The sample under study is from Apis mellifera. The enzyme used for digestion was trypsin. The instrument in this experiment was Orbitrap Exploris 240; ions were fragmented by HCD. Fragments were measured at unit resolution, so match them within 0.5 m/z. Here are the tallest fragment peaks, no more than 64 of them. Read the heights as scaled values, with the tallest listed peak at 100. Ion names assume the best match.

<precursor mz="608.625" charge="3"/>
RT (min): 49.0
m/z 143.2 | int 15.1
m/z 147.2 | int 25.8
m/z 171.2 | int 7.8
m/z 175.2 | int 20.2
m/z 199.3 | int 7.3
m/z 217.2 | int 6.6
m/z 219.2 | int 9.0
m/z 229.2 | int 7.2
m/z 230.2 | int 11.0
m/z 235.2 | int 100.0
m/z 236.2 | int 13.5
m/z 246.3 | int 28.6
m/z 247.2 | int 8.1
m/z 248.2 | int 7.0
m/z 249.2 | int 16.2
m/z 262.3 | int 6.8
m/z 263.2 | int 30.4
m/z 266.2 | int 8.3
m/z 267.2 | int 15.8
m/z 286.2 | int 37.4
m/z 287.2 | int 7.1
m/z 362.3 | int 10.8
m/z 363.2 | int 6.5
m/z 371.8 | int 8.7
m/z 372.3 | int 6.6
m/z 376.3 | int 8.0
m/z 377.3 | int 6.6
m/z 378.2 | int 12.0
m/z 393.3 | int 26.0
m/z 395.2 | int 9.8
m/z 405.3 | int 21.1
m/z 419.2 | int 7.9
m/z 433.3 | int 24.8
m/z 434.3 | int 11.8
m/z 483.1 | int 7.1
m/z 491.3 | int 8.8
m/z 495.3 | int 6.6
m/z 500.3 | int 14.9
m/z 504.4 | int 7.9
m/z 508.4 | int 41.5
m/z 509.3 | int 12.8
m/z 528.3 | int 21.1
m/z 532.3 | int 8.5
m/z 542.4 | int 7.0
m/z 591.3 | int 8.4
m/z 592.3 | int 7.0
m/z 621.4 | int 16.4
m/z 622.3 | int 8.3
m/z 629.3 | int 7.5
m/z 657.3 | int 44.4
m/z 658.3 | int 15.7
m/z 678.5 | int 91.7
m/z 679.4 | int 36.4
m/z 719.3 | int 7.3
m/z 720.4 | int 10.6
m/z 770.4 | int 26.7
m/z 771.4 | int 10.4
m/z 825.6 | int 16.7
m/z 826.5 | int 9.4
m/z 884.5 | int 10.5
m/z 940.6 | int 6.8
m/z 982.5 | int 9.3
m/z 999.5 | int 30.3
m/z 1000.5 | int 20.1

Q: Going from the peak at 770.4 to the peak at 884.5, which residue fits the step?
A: The gap is 114.1, which matches asparagine (N), residue mass 114.0.

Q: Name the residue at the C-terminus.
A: K (lysine).

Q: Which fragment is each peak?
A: 235.2 [a(2)], 678.5 [y(6)], 657.3 [b(5)], 508.4 [y(4)], 679.4 [y(6) M+1], 263.2 [b(2)], 999.5 [b(8)], 246.3 [y(2)], 770.4 [b(6)], 393.3 [y(3)], 147.2 [y(1)], 528.3 [b(4)], 1000.5 [b(8) M+1], 825.6 [y(7)], 621.4 [y(5)], 658.3 [b(5) M+1], 500.3 [b(8)++ or a(4)], 509.3 [y(4) M+1], 884.5 [b(7)], 771.4 [b(6) M+1], 826.5 [y(7) M+1], 982.5 [b(8)-NH3], 491.3 [y(4)-NH3 or b(8)-H2O++], 622.3 [y(5) M+1], 376.3 [y(3)-NH3], 629.3 [a(5)], 229.2 [y(2)-NH3], 940.6 [y(8)]

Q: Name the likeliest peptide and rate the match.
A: DFQHELNDFGIDFVK
Confidence: 99%

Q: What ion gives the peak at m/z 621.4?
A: That peak, m/z 621.4, is y(5): the last 5 residues (IDFVK), charge 1+.

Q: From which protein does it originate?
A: Protein disulfide-isomerase (LOC409911, A0A7M7TFL1), residues 294 to 308.

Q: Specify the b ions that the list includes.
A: b2, b4, b5, b6, b7 and b8.

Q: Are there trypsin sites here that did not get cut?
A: Missed cleavages: none.